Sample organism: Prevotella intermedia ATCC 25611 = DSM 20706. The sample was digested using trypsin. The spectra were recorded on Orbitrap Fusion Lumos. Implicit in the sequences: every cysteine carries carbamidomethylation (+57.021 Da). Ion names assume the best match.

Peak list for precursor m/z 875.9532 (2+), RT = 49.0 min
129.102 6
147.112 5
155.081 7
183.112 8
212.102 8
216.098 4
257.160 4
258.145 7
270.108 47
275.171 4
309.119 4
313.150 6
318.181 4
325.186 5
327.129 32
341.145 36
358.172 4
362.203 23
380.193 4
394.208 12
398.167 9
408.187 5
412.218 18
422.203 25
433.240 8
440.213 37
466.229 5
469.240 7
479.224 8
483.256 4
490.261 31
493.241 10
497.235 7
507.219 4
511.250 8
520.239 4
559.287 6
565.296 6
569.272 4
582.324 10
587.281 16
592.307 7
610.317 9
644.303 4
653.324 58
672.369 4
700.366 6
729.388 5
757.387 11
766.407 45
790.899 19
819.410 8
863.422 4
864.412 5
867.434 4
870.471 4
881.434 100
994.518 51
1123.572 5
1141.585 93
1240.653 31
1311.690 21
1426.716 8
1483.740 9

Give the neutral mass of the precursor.
1749.892 Da; that is (m/z − 1.00728) times 2.

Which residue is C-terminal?
That is lysine (K).

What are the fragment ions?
{"129.102": "y1-H2O", "147.112": "y1", "155.081": "internal GP", "212.102": "internal GPG", "216.098": "internal SQ", "257.160": "y2-H2O", "258.145": "y2-NH3", "270.108": "internal PGD", "275.171": "y2", "318.181": "internal AVF", "325.186": "b4", "327.129": "internal GPGD", "341.145": "internal PGDA", "362.203": "y3", "412.218": "a5", "422.203": "b5-H2O", "433.240": "y4", "440.213": "b5", "483.256": "a6", "490.261": "y5", "493.241": "b6-H2O", "511.250": "b6", "582.324": "a7", "587.281": "internal PGDAVF", "592.307": "b7-H2O", "610.317": "b7", "653.324": "y6", "729.388": "a8", "757.387": "b8", "766.407": "y7", "790.899": "y15 2+", "819.410": "y16 2+", "863.422": "y8-H2O", "864.412": "y8-NH3", "867.434": "prec-NH3 2+", "870.471": "b9", "881.434": "y8", "994.518": "y9", "1123.572": "y10-H2O", "1141.585": "y10", "1240.653": "y11", "1311.690": "y12", "1426.716": "y13", "1483.740": "y14"}

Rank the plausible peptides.
LGPGDAVFIDIYGASQK (high)

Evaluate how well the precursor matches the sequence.
Using the theoretical m/z of 875.9542, one obtains an error of -1.1 ppm.

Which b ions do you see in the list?
b4, b5, b6, b7, b8 and b9.

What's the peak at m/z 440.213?
m/z 440.213 is labelled b5, which refers to the first 5 residues (LGPGD), charge 1+.

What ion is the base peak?
It is y8 at m/z 881.434: the last 8 residues (DIYGASQK), charge 1+.